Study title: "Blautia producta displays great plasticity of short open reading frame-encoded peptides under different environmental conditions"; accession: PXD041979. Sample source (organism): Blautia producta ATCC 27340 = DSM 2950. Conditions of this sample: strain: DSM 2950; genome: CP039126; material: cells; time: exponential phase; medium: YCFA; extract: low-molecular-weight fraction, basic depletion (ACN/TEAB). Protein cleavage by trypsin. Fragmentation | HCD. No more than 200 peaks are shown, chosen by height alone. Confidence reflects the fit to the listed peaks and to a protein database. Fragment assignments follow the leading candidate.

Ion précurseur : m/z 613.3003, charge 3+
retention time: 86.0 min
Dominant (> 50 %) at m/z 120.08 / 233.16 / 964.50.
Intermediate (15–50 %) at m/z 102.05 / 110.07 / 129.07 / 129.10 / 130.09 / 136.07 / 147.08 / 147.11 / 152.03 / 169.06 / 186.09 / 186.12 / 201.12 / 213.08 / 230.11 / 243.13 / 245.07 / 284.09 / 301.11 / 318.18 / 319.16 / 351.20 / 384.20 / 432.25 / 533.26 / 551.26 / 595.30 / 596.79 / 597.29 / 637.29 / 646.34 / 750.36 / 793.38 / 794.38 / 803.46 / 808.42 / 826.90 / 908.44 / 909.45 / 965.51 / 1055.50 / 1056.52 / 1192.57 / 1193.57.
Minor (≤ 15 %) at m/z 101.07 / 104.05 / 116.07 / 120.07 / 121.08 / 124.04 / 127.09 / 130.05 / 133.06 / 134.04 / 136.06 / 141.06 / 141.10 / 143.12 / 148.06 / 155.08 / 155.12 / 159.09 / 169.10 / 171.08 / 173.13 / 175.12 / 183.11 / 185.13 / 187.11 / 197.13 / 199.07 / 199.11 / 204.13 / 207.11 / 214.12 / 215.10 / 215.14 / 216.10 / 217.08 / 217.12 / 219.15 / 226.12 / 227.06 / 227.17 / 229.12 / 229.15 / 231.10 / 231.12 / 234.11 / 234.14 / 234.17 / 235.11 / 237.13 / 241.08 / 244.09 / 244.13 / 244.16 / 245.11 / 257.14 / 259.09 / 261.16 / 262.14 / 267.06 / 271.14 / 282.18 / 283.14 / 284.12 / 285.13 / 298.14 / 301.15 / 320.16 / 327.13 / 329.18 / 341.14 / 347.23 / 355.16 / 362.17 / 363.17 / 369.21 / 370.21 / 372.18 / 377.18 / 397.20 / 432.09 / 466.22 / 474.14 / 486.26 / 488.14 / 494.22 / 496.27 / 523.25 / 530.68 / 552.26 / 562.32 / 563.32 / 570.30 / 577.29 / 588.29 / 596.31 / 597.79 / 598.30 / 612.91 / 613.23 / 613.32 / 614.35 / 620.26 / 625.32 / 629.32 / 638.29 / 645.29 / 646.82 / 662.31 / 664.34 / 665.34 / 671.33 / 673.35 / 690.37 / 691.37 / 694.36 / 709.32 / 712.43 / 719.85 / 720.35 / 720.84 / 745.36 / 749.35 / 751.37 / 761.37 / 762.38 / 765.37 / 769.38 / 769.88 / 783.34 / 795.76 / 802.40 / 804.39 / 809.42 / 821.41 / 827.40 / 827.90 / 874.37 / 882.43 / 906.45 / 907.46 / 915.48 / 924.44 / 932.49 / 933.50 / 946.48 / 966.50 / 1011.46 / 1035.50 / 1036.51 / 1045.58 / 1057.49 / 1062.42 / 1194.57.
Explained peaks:
y1 147.11
y3 351.20
y4 466.22
y5 523.25
y6 637.29
y8 821.41
y9 908.44
y10 1055.50
y11 1192.57
y11^2 596.79
y13^2 719.85
y15^2 826.90
b2 186.09
b3 301.11
y1-18 129.10
y1-17 130.09
y6-17 620.26
y8-17 804.39
b2-17 169.06
b3-17 284.09
DVF internal 362.17
FVH internal 384.20
immonium Q 101.07
immonium H 110.07
immonium F 120.08
immonium F iso1 121.08
DVF internal iso1 363.17
y11^2 iso1 597.29
y13^2 iso1 720.35
y15^2 iso1 827.40
y15^2 iso2 827.90
y9 iso1 909.45
y11 iso1 1193.57
y11 iso2 1194.57
Hits:
* GQDVFVHFSAINGDGFK 95%
PTMs: none
Elemental formula: C84H120N22O25
Explained intensity: 30%
Cleavages seen: 12 of 16
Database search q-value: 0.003
From protein: Cold-shock protein (GXM18_07700, A0ABX6J5K1)
Position in protein: 23-39
Protein's organism: Blautia producta
Neutral mass: 1836.879 Da
Order taken from the database: G1-Q2, F5-V6, A10-I11, G15-F16